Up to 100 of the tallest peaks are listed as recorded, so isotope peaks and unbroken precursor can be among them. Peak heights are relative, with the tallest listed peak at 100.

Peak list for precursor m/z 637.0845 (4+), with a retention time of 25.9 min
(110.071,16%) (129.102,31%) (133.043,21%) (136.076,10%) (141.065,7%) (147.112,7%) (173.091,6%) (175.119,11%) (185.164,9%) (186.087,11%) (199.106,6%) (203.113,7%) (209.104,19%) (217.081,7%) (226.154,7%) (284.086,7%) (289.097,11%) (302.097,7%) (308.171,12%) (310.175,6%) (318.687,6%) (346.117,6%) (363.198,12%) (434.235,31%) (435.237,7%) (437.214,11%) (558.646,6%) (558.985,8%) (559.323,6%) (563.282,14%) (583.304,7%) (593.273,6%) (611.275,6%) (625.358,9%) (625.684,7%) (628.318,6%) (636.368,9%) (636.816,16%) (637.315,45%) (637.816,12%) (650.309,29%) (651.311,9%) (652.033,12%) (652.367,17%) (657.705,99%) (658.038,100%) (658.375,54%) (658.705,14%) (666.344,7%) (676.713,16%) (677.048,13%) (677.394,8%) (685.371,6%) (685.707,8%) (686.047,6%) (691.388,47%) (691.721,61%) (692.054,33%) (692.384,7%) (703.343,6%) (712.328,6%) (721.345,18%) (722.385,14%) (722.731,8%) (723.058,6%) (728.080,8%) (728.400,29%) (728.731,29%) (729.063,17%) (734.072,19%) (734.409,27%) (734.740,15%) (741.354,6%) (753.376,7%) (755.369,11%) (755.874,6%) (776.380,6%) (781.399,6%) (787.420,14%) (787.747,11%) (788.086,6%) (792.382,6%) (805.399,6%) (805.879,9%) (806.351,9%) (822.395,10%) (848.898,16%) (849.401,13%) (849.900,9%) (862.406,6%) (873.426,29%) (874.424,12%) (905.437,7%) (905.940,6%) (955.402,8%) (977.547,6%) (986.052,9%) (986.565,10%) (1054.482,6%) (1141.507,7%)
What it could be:
1. GGAC[+57.0215]QTPTVGNRQTPTLGIHARPR [probable]
Modified residues: carbamidomethylation on C4 | Calculated monoisotopic mass: 2544.3092 Da | Share of listed intensity explained: 45% | Neutral mass: 2544.309 Da | Residues whose order the peaks leave open: G1-A3, T8-V9, G10-I19, H20-P23
Peak assignments: 110.071 = Imm-H, 133.043 = Imm-C(cam), 175.119 = y(1), 186.087 = b(3), 289.097 = internal GAC[+57.0215], 308.171 = internal GIH, 310.175 = y(5)-NH3^2+, 318.687 = y(5)^2+, 346.117 = b(4), 558.646 = y(15)^3+, 558.985 = y(15)^3+ isotope, 559.323 = y(15)^3+ 2nd isotope, 625.358 = y(17)^3+, 657.705 = y(18)^3+, 658.038 = y(18)^3+ isotope, 658.375 = y(18)^3+ 2nd isotope, 658.705 = y(18)^3+ 3rd isotope, 691.388 = y(19)^3+, 691.721 = y(19)^3+ isotope, 692.054 = y(19)^3+ 2nd isotope, 692.384 = y(19)^3+ 3rd isotope, 734.072 = y(20)^3+, 734.409 = y(20)^3+ isotope, 734.740 = y(20)^3+ 2nd isotope, 787.420 = y(21)^3+, 787.747 = y(21)^3+ isotope, 788.086 = y(21)^3+ 2nd isotope, 977.547 = y(18)-NH3^2+, 986.052 = y(18)^2+

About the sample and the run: Fragmentation = HCD. The peptides are synthetic standards.